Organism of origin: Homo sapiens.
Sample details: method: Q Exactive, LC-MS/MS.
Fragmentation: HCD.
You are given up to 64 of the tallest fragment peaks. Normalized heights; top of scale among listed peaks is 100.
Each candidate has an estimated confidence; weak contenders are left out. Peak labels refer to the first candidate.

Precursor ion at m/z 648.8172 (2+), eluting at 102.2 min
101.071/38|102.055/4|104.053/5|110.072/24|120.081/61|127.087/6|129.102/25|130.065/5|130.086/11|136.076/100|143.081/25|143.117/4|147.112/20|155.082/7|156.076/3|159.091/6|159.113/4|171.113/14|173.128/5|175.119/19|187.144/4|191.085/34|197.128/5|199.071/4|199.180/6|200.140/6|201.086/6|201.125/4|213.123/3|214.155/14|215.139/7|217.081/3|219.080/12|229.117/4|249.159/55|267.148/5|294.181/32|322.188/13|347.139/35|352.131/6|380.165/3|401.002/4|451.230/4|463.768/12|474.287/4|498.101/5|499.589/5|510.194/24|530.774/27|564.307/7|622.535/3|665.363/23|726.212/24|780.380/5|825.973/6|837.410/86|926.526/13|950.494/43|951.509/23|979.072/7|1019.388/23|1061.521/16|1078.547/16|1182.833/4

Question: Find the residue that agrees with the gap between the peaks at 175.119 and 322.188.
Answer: The difference is 147.069, which corresponds to phenylalanine (F), residue mass 147.068.

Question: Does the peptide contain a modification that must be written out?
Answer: The answer is no.

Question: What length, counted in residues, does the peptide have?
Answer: It contains 11 residues.

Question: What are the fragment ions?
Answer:
y1 +R 175.119
y2 +F 322.188
y3 +E 451.230
y5 +TI 665.363
y7 +GD 837.410
y8 +I 950.494
y9 +Q 1078.547
b2 +SM 219.080
b3 +Q 347.139
y9-NH3 1061.521
y9-H2O 2+ 530.774
a2 191.085
immonium Q 101.071
immonium E 102.055
immonium M 104.053
immonium F 120.081

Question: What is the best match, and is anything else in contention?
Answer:
  SMQIGDTIEFR 99%

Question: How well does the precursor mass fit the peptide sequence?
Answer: Theoretical m/z = 648.8163, thus error = +1.4 ppm.

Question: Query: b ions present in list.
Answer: b2 and b3.